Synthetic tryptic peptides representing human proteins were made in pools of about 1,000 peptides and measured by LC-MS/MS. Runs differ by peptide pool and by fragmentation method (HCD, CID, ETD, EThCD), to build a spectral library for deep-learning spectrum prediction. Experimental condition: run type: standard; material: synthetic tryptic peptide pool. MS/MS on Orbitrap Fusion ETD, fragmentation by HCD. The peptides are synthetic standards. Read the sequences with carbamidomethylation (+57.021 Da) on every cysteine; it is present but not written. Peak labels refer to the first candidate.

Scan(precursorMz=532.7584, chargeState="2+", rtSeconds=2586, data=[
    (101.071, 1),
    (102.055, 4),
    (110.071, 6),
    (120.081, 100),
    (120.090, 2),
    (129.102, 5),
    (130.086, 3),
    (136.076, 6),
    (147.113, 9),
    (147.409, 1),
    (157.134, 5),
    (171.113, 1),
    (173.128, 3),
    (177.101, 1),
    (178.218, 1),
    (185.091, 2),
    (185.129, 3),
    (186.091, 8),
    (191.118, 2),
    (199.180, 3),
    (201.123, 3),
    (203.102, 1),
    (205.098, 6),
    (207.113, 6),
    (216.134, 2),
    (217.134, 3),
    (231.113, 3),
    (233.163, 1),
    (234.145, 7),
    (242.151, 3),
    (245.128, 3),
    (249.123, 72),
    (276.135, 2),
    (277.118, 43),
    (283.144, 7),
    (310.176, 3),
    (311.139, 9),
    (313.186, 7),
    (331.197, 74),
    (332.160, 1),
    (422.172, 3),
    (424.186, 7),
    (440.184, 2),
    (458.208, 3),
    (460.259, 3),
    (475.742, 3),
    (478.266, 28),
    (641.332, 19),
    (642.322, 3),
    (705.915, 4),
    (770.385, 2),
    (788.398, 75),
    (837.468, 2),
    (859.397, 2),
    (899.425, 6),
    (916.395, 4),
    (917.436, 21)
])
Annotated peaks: 147.113: y1 | 234.145: y2 | 331.197: y3 | 478.266: y4 | 641.332: y5 | 788.398: y6 | 917.436: y7 | 277.118: b2 | 424.186: b3 | 129.102: y1-H2O | 130.086: y1-NH3 | 216.134: y2-H2O | 313.186: y3-H2O | 460.259: y4-H2O | 770.385: y6-H2O | 899.425: y7-H2O | 249.123: a2 | 185.091: int PS | 217.134: int FP-CO | 245.128: int FP | 283.144: int FY-CO | 311.139: int FY | 332.160: int FPS | 422.172: int EFY-H2O | 440.184: int EFY | 458.208: int FYF | 102.055: immonium E | 120.081: immonium F | 136.076: immonium Y
Possible identities:
- FEFYFPSK, probability 0.99
PTMs: none
Elemental formula: C55H69N9O13
Calculated mass: 1063.5015 Da
Share of listed intensity explained: 87%
Neutral mass: 1063.502 Da